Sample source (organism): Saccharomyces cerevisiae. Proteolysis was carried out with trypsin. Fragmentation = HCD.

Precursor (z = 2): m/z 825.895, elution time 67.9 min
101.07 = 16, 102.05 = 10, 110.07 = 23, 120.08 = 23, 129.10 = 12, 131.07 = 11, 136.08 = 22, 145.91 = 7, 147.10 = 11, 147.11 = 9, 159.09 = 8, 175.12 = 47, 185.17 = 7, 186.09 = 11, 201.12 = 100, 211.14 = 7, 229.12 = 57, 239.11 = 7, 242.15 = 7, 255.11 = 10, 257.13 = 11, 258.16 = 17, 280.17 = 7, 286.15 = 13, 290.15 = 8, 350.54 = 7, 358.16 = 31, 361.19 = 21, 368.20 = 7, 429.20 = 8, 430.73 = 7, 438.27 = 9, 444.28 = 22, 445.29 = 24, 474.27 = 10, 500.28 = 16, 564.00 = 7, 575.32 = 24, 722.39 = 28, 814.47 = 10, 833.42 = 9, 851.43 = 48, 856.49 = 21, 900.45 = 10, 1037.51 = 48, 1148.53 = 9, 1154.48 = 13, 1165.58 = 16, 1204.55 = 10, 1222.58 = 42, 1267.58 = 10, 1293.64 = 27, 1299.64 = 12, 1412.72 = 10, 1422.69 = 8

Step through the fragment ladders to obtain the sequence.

A precursor at m/z 825.895 with charge 2+ means a neutral mass of 1649.775 Da.

With water plus a proton (19.018) as the starting point, the y ladder from the C-terminus reads:
y1 175.12: +156.10 = R
y2 290.15: +115.03 = D
y3 361.19: +71.04 = A
y4 474.27: +113.08 = L/I
y5 575.32: +101.05 = T
y6 722.39: +147.07 = F
y7 851.43: +129.04 = E
y8 1037.51: +186.08 = W
y9 1165.58: +128.07 = Q
y10 1222.58: +57.00 = G
Going from the last y ion to the whole peptide (MH+): 428.20 = a stretch of undetermined residues

Starting from a proton (1.007), the b series reads from the N-terminus:
b2 229.12: +228.11 = maybe D + L/I, or E + V, or M + P; order not shown
b3 358.16: +129.04 = E
b4 429.20: +71.04 = A

Combined: {228.11}EAGQWEFTLADR. These steps give only the mass of each gap. Any L could be I.

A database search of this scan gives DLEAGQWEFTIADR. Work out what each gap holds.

228.11: DL, 228.111 by calculation
Whole peptide: calculated 1649.769 Da, measured 1649.775.

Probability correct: 0.99
Labelled peaks:
- y1, 175.12
- y2, 290.15
- y3, 361.19
- y4, 474.27
- y5, 575.32
- y6, 722.39
- y7, 851.43
- y8, 1037.51
- y9, 1165.58
- y10, 1222.58
- y11, 1293.64
- y12, 1422.69
- b2, 229.12
- b3, 358.16
- b4, 429.20
- y7-H2O, 833.42
- y9-NH3, 1148.53
- y10-H2O, 1204.55
- a2, 201.12
- internal-GQ, 186.09
- internal-AGQ, 257.13
- imm. Q, 101.07
- imm. E, 102.05
- imm. F, 120.08
- imm. W, 159.09